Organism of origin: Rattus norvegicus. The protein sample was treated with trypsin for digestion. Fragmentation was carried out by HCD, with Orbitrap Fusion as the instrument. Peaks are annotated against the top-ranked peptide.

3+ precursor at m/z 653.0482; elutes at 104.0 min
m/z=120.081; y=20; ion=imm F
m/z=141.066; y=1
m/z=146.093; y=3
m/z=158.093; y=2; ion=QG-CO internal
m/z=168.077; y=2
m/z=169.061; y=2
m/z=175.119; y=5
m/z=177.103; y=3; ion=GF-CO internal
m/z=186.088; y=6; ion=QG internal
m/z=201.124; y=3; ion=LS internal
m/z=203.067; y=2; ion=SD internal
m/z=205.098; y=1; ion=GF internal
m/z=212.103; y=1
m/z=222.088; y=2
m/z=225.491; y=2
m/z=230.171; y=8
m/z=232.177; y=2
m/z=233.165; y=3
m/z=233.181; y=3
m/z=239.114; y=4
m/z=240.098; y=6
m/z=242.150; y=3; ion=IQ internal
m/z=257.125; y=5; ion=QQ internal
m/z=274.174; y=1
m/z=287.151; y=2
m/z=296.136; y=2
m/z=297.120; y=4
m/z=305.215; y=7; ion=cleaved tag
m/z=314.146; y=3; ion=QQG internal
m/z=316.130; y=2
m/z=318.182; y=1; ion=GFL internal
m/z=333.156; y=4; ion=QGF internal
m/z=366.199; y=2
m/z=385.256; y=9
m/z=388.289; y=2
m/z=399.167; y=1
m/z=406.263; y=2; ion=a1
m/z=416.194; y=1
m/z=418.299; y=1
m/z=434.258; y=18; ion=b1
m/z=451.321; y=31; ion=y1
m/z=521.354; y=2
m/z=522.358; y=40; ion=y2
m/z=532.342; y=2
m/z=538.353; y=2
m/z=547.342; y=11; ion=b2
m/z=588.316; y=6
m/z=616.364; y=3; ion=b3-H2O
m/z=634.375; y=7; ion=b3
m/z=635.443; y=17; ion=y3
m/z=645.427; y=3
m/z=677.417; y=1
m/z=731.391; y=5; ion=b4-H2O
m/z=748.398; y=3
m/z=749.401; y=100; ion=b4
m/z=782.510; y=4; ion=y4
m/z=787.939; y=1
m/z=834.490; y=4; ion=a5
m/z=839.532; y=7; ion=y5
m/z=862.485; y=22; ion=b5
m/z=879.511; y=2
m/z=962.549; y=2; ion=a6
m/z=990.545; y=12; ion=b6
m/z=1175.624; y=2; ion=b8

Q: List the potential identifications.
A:
1) [TMTpro]-ELSDIQQGFLAK[TMTpro] (prob. 99%)

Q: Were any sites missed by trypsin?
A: No missed sites.

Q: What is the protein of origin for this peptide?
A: BAG family molecular chaperone regulator 1 (Bag1, B0K019), residues 266 to 277.

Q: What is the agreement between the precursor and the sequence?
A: Error +2.6 ppm vs. calculated m/z 653.0465.

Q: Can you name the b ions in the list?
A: b1, b2, b3, b4, b5, b6 and b8.